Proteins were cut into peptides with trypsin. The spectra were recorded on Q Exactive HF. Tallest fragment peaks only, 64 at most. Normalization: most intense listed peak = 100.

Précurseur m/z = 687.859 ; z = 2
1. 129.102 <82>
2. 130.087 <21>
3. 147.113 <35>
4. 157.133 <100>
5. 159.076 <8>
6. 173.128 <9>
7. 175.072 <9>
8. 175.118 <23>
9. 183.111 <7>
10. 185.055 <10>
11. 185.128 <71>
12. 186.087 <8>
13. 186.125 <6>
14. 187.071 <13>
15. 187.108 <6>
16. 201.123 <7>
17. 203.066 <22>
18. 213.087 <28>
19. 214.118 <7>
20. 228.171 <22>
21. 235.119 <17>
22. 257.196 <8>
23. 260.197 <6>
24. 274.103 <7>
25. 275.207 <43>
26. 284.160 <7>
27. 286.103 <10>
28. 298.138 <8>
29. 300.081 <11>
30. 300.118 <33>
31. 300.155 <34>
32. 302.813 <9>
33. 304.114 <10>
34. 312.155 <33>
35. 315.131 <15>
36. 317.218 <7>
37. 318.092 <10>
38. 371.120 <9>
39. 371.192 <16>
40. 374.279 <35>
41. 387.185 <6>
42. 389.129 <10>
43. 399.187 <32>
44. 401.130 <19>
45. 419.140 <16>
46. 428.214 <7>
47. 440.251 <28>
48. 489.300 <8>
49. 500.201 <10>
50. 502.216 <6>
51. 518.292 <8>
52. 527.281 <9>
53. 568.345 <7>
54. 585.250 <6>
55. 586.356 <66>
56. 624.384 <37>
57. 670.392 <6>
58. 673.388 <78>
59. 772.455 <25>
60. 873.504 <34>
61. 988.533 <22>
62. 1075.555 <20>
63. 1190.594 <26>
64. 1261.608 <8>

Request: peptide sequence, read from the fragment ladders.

The precursor's neutral mass is 1373.703 Da, given m/z 687.859 and charge 2+.

Starting from water plus a proton (19.018), the y series reads from the C-terminus:
y1 147.113: +128.095 = K
y2 275.207: +128.094 = K
y3 374.279: +99.072 = V
y4 489.300: +115.021 = D
y5 586.356: +97.056 = P
y6 673.388: +87.032 = S
y7 772.455: +99.067 = V
y8 873.504: +101.049 = T
y9 988.533: +115.029 = D
y10 1075.555: +87.022 = S
y11 1190.594: +115.039 = D
From the last y ion up to MH+: 184.12 = a gap, perhaps A + L/I

b series | from N-terminus | start H+ (1.007):
b2 185.128: +184.121 = a gap, perhaps A + L/I
b3 300.155: +115.027 = D
b4 387.185: +87.030 = S
b5 502.216: +115.031 = D

Combined: [184.121 Da]DSDTVSPDVKK. These steps give only the mass of each gap.

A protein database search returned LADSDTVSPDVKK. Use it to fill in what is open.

- LA: calculated 184.121, observed 184.121
Total: 1373.704 Da calculated, 1373.703 Da from the precursor.

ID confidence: 99%
Identified fragments: 157.13 [a(2)], 129.10 [y(1)-18], 673.39 [y(6)], 185.13 [b(2)], 586.36 [y(5)], 275.21 [y(2)], 374.28 [y(3)], 147.11 [y(1)], 300.16 [b(3)], 873.50 [y(8)], 312.16 [int PDV], 300.12 [int SPD], 399.19 [int VSPD], 213.09 [int PD], 440.25 [int PDVK], 1190.59 [y(11)], 772.46 [y(7)], 228.17 [int VK], 203.07 [int DS], 988.53 [y(9)], 130.09 [y(1)-17], 1075.56 [y(10)], 419.14 [int DSDT], 187.07 [int AD], 300.08 [int DSD-18], 286.10 [int SDT-18], 318.09 [int DSD], 389.13 [int ADSD], 304.11 [int SDT], 185.06 [int DS-18], 173.13 [int TV-28], 175.07 [int DS-28], 1261.61 [y(12)], 257.20 [y(2)-18], 159.08 [int AD-28], 489.30 [y(4)], 284.16 [int VSP], 201.12 [int TV], 568.35 [y(5)-18], 274.10 [int ADS], 183.11 [int TV-18], 502.22 [b(5)], 585.25 [b(6)-18], 387.19 [b(4)], 187.11 [int VS]